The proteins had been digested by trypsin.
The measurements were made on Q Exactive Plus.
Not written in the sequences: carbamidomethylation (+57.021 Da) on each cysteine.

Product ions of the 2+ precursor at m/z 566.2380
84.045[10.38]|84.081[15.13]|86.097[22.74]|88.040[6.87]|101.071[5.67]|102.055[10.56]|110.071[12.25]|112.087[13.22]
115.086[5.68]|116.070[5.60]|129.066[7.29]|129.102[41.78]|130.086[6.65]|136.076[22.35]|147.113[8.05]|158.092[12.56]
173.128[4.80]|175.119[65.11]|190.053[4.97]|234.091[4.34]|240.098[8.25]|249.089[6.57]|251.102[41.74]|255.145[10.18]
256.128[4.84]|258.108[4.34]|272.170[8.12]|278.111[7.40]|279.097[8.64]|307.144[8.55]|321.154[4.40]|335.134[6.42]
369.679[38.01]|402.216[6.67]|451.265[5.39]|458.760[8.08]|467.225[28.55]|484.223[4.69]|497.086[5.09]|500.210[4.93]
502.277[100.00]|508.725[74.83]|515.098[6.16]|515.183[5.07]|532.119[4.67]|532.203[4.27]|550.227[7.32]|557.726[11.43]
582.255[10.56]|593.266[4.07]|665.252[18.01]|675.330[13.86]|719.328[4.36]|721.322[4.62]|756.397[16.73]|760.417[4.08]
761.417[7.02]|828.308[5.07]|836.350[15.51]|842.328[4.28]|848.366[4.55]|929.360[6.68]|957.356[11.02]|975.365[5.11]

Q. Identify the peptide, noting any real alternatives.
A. DYDRDYER, 0.99

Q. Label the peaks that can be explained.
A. 175.12 is y1 +R | 467.23 is y3 +YE | 582.26 is y4 +D | 369.68 is y5++ +R | 508.73 is y7++ +YD | 279.10 is b2 +DY | 550.23 is b4 +DR | 665.25 is b5 +D | 828.31 is b6 +Y | 957.36 is b7 +E | 158.09 is y1-NH3 | 721.32 is y5-NH3 | 836.35 is y6-NH3 | 500.21 is y7-NH3++ | 88.04 is a1 | 251.10 is a2 | 929.36 is a7 | 557.73 is parent-NH3++ | 84.05 is Imm-E-H2O | 102.06 is Imm-E | 112.09 is Imm-R-NH3 | 136.08 is Imm-Y

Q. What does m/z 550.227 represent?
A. m/z: 550.227 | Ion: b4 | Description: the first 4 residues (DYDR), charge 1+